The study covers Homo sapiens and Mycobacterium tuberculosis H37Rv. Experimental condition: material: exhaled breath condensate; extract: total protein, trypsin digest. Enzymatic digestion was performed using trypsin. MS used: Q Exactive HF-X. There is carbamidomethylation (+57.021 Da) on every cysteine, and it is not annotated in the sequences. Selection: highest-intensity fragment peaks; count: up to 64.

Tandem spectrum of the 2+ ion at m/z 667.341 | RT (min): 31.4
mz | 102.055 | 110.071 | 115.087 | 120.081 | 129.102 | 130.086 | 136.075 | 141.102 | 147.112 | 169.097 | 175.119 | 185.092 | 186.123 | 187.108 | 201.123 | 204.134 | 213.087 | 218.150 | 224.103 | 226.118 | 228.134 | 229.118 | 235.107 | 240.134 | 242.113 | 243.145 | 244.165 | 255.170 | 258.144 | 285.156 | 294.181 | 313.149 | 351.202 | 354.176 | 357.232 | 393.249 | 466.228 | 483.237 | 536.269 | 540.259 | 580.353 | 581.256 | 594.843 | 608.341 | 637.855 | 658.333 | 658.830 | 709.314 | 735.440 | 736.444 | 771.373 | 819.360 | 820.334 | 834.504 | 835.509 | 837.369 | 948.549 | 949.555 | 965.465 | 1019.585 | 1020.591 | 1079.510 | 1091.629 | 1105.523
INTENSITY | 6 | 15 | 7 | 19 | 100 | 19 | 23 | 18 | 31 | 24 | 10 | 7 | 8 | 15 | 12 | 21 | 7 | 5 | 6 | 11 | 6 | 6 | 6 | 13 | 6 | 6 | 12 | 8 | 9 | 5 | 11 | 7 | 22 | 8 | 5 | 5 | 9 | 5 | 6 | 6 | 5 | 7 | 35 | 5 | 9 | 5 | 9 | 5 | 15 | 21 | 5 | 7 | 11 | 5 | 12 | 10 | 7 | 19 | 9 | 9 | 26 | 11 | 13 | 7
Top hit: [+27.9949]-ILNKQQDDFGK
Confidence in the match: 90%
Molecular formula: C58H92N16O20; Monoisotopic mass: 1332.6674 Da; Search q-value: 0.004; Source protein: Serotransferrin (TF, Q29443); Protein positions: 626-636; Residues the ladder does not order: I1-L2
Assigned peaks: imm(F) = 120.081, y1-H2O = 129.102, y1-NH3 = 130.086, y1 = 147.112, y2-H2O = 186.123, y2-NH3 = 187.108, y2 = 204.134, b2 = 255.170, y3 = 351.202, y4 = 466.228, y8++ = 483.237, y9++ = 540.259, y5 = 581.256, b5-NH3 = 608.341, precursor-H2O++ = 658.333, precursor-NH3++ = 658.830, y6 = 709.314, y7-H2O = 819.360, y7 = 837.369, y8 = 965.465, y9 = 1079.510